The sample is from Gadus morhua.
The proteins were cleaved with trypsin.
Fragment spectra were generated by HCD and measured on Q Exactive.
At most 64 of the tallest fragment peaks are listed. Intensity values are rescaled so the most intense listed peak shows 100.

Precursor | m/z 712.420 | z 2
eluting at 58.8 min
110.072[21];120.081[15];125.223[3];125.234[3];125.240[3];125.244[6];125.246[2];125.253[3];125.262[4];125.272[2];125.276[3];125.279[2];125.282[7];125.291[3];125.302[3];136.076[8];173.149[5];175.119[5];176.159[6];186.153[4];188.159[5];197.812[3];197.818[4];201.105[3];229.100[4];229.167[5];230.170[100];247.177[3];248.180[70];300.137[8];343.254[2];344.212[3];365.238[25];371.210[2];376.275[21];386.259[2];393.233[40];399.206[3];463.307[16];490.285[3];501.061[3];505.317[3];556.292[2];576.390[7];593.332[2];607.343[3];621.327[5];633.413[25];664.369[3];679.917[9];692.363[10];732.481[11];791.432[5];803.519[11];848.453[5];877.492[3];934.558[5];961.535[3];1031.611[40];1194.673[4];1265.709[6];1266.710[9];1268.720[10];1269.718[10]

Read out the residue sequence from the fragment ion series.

At charge 2+, a precursor m/z of 712.420 gives a neutral mass of 1422.825 Da.

y-ion ladder, read starting at the C-terminus, from H2O plus a proton (19.018):
y1 376.275: +357.257 = K(+229.16)
y2 463.307: +87.032 = S
y3 576.390: +113.083 = L/I
y4 633.413: +57.023 = G
y5 732.481: +99.068 = V
y6 803.519: +71.038 = A
y7 934.558: +131.039 = M
y8 1031.611: +97.053 = P
From the final y ion to the full peptide (MH+): 392.22 = Y with the terminal +229.16

b ions: N-terminus first, starting mass one proton (1.007):
b1 393.233: +392.226 = Y with the terminal +229.16
b2 490.285: +97.052 = P
b3 621.327: +131.042 = M
b4 692.363: +71.036 = A
b5 791.432: +99.069 = V
b6 848.453: +57.021 = G
b7 961.535: +113.082 = L/I
Step from the last b ion to MH+ less water: 444.29 = tentatively K(+229.16) + S, order unknown

Peptide match (+229.16)-YPMAVGLSK(+229.16); calc. mass 1422.831 Da. These steps cannot tell L from I.

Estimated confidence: 0.99
Matched peaks:
136.076 immonium Y
230.170 tag ion
300.137 int(PMA)
365.238 a1
376.275 y1
393.233 b1
399.206 int(PMAV)
463.307 y2
490.285 b2
576.390 y3
593.332 a3
621.327 b3
633.413 y4
664.369 a4
692.363 b4
732.481 y5
791.432 b5
803.519 y6
848.453 b6
934.558 y7
961.535 b7
1031.611 y8